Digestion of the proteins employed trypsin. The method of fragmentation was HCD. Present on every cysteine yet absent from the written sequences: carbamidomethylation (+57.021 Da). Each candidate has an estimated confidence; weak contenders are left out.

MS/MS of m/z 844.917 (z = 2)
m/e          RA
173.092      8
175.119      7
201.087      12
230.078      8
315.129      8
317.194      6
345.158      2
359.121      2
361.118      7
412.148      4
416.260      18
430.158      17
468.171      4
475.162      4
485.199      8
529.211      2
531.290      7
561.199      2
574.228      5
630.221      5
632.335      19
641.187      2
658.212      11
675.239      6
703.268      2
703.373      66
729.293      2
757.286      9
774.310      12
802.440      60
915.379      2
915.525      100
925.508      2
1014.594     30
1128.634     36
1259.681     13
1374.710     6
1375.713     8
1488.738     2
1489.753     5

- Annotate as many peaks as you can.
  175.119,y_1 +R
317.194,y_3 +AA
416.260,y_4 +V
531.290,y_5 +D
632.335,y_6 +T
703.373,y_7 +A
802.440,y_8 +V
915.525,y_9 +L
1014.594,y_10 +V
1128.634,y_11 +N
1259.681,y_12 +M
1374.710,y_13 +D
1488.738,y_14 +N
201.087,b_2 +AE
315.129,b_3 +N
430.158,b_4 +D
561.199,b_5 +M
675.239,b_6 +N
774.310,b_7 +V
412.148,b_4-H2O
658.212,b_6-NH3
757.286,b_7-NH3
173.092,a_2
230.078,int. ND
345.158,int. MNV
359.121,int. END
361.118,int. NDM
475.162,int. NDMN
1375.713,y_13 iso1

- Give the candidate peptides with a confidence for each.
  * AENDMNVLVATDVAAR, confident, 99%